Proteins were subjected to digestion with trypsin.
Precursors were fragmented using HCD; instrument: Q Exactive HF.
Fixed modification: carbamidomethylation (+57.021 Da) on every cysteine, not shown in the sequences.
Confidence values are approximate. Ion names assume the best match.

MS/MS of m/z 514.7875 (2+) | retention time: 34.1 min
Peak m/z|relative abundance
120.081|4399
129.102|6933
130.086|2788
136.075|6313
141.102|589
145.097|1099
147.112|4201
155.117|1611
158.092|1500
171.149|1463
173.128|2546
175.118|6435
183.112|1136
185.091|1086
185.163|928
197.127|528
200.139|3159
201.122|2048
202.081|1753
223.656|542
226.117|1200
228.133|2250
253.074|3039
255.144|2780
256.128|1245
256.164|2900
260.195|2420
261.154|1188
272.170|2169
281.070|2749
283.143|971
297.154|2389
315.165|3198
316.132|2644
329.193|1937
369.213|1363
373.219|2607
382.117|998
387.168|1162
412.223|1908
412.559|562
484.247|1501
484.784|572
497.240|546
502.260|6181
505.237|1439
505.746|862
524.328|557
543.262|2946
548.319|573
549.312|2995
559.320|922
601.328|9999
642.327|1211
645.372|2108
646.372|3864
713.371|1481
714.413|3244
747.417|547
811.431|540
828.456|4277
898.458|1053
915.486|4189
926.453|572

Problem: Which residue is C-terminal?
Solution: Arginine [R].

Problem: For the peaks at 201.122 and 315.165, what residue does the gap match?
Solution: Delta = 114.043; match: asparagine (N) (residue mass 114.043).

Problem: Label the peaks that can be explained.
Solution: 601.328 [y5]; 175.118 [y1]; 502.260 [y4]; 828.456 [y7]; 915.486 [y8]; 714.413 [y6]; 315.165 [b3]; 255.144 [y2-NH3]; 373.219 [y3]; 173.128 [a2]; 297.154 [b3-H2O]; 272.170 [y2]; 201.122 [b2]; 484.247 [y4-H2O]; 158.092 [y1-NH3]; 183.112 [b2-H2O]; 898.458 [y8-NH3]; 811.431 [y7-NH3]

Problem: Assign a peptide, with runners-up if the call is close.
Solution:
1) LSNLVETPR	almost certain